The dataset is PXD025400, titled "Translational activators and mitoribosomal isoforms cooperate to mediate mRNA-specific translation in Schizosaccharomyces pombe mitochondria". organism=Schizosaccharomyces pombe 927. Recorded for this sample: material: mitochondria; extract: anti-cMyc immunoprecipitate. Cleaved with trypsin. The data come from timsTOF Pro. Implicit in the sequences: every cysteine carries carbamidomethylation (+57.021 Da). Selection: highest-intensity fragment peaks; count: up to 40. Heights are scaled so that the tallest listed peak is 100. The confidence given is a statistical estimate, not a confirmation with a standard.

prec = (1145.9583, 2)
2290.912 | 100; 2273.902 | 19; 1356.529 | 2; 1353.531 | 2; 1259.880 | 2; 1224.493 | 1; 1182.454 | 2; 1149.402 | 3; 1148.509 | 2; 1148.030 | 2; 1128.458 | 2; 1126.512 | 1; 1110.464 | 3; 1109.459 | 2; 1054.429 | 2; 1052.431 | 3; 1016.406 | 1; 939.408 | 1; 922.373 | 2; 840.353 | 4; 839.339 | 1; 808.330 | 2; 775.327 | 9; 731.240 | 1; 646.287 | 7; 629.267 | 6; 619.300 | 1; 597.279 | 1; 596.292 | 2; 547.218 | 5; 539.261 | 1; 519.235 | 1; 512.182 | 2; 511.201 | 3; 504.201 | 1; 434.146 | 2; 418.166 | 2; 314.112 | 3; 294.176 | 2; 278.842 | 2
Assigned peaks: y2 +FK 294.176, y4 +NM 539.261, y5 +G 596.292, y7 +DE 840.353, y9 +PD 1052.431, y10 +G 1109.459, y11 +D 1224.493, y12 +E 1353.531, y18^2 1016.406, b5 547.218, b6 +V 646.287, b7 +E 775.327, b10 +YED 1182.454, b3-NH3 314.112, b6-NH3 629.267, prec 2290.912
Putative IDs:
1) QMASEVEYEDGPDDEGNMFK	very strong, 99%
Modifications: none
Elemental formula: C95H139N23O39S2
Theoretical neutral mass: 2289.9042 Da
Mass error: -0.9 ppm
Bonds covered: 12 of 19
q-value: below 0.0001
Order taken from the database: Q1-M2, A3-E5, P12-D13, D14-E15, N17-M18, F19-K20